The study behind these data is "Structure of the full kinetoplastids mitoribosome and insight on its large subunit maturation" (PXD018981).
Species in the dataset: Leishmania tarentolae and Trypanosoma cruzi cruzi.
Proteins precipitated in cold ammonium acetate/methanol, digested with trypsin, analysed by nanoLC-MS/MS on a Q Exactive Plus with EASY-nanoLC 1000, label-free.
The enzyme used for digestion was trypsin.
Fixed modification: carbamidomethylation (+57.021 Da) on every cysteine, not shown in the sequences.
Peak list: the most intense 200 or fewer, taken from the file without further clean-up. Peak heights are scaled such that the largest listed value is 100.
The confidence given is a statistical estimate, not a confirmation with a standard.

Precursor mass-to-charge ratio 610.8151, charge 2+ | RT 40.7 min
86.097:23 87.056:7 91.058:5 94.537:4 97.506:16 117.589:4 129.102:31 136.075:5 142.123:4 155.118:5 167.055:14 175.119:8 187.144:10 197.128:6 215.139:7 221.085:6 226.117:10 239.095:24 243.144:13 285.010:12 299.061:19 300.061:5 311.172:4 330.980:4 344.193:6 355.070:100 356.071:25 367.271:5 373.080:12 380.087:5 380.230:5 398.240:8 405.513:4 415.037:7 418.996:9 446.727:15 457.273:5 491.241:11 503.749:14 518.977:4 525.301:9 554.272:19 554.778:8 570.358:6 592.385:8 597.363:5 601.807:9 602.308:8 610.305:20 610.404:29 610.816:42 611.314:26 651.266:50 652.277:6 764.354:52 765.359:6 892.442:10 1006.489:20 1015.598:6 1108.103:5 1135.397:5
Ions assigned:
764.354 → y7
651.266 → y6
610.816 → parent²⁺
611.314 → parent²⁺ 13C
86.097 → L/I immonium
1006.489 → y9
554.272 → y10²⁺
446.727 → y8²⁺
503.749 → y9²⁺
243.144 → internal-NK
491.241 → y5
187.144 → a2
892.442 → y8
601.807 → parent-H2O²⁺
554.778 → y10²⁺ 13C
602.308 → parent-H2O²⁺ 13C
175.119 → y1
215.139 → b2
87.056 → N immonium
197.128 → b2-H2O
344.193 → internal-TNK
570.358 → b5
765.359 → y7 13C
457.273 → b4
311.172 → b3-H2O
Call: ITNKICGGMAR
Reliability: 99%
Mods: only the fixed ones
Chemical formula: C49H89N17O15S2
Error: -0.7 ppm
Explained intensity: 46%
Bonds covered: 7 of 10